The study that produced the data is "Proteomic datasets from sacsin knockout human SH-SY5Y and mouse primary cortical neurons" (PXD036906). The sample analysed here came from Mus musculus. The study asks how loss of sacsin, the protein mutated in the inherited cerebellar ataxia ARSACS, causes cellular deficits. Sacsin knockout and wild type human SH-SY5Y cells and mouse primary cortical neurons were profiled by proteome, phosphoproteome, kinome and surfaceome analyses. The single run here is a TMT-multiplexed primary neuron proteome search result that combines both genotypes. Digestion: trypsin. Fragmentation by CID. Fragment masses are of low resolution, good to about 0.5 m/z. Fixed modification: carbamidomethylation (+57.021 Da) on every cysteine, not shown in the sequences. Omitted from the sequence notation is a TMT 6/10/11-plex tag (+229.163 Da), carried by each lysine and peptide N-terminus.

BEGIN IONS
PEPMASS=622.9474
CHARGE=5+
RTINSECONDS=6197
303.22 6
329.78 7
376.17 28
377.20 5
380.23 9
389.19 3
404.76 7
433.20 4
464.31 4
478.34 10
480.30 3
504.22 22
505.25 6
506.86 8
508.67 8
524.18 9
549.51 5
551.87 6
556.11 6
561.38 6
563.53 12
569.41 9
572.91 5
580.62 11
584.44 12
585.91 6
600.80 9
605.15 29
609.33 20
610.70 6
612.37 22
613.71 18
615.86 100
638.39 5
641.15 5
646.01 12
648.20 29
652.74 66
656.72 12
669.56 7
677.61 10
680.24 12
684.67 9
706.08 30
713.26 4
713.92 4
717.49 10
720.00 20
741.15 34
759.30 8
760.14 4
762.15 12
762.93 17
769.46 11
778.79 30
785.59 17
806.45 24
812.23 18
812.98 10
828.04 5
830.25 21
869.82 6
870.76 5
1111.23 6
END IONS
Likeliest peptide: not identified
Measured neutral mass: 3109.701 Da